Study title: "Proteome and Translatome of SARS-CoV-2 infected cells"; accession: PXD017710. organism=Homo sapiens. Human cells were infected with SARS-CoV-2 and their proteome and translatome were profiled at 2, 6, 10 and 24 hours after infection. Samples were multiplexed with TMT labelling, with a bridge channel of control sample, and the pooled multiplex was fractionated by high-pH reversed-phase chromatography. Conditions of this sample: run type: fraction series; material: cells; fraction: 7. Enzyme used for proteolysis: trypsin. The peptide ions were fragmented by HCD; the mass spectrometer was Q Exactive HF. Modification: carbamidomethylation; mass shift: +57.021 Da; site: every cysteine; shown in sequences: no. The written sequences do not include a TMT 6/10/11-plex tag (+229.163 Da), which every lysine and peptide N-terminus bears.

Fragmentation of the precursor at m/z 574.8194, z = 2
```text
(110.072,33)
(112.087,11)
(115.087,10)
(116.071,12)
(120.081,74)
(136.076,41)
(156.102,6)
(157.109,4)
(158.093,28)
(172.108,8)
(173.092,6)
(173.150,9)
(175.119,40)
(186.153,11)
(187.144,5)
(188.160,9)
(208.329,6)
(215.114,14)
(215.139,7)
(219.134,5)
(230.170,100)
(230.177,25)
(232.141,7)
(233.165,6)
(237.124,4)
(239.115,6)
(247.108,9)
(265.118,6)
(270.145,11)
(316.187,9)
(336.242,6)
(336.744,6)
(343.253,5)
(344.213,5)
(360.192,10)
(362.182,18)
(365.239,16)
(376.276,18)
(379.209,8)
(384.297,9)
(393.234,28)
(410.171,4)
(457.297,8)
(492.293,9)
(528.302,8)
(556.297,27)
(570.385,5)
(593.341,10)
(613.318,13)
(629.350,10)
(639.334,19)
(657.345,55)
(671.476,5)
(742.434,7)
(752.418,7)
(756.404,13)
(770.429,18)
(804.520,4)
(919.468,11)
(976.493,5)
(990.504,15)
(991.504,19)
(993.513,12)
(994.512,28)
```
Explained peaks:
  175.119 y1
  232.141 y2
  379.209 y3
  492.293 y4
  593.341 y5
  756.404 y6
  393.234 b1
  556.297 b2
  657.345 b3
  770.429 b4
  157.109 y1-H2O
  158.093 y1-NH3
  215.114 y2-NH3
  362.182 y3-NH3
  639.334 b3-H2O
  752.418 b4-H2O
  365.239 a1
  528.302 a2
  629.350 a3
  742.434 a4
  187.144 TL-CO internal
  215.139 TL internal
  237.124 YT-CO internal
  247.108 YT-H2O internal
  265.118 YT internal
  112.087 immonium R-NH3
  120.081 immonium F
  136.076 immonium Y
  230.170 cleaved tag
Putative peptide: YYTLFGR
P(correct): 99%
Could also be: none close
PTMs: only the fixed ones | Calculated monoisotopic mass: 1147.6229 Da | Precursor mass error: +1.2 ppm | Intensity explained: 63% | Bonds covered: 6 of 6 | Source protein: Bifunctional glutamate/proline--tRNA ligase (EPRS1, P07814) | Location: 1504-1510 | Order not shown by the fragments: none